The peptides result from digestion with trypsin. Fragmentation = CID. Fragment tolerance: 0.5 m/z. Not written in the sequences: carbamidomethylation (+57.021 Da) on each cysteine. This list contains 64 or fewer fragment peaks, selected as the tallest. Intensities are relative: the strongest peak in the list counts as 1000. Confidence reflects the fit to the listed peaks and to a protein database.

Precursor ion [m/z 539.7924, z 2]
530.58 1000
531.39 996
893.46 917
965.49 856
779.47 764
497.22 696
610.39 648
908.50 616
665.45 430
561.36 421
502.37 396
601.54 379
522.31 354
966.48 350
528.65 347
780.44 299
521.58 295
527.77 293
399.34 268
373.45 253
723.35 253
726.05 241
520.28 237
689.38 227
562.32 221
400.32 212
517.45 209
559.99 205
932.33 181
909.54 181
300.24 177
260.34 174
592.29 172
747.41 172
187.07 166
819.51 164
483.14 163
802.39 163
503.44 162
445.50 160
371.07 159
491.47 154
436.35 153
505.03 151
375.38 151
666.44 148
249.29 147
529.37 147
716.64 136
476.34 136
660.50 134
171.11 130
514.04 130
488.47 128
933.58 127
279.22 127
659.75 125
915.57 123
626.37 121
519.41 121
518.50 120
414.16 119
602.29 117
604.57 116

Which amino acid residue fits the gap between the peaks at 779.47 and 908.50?
The residue mass of glutamate (E) is 129.04, which matches the gap of 129.03.

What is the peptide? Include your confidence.
LGENYELLK, almost certain, 99%

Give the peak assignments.
530.58	prec-H2O²⁺
965.49	y8
779.47	y6
908.50	y7
665.45	y5
502.37	y4
966.48	y8 13C
780.44	y6 13C
373.45	y3
689.38	b6-NH3
909.54	y7 13C
300.24	b3
260.34	y2
819.51	b7
802.39	b7-NH3
503.44	y4 13C
666.44	y5 13C
171.11	b2
915.57	b8-NH3
414.16	b4

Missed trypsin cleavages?
Missed sites: 0.

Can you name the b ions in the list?
b2, b3, b4 and b7.

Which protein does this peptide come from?
Phosphatidylinositol 3-kinase regulatory subunit alpha (CGI_10026383, K1QRS6), residues 690 to 698 (other genes whose proteins hold it: 2).

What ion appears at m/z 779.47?
m/z 779.47 = y6; the last 6 residues (NYELLK), charge 1+.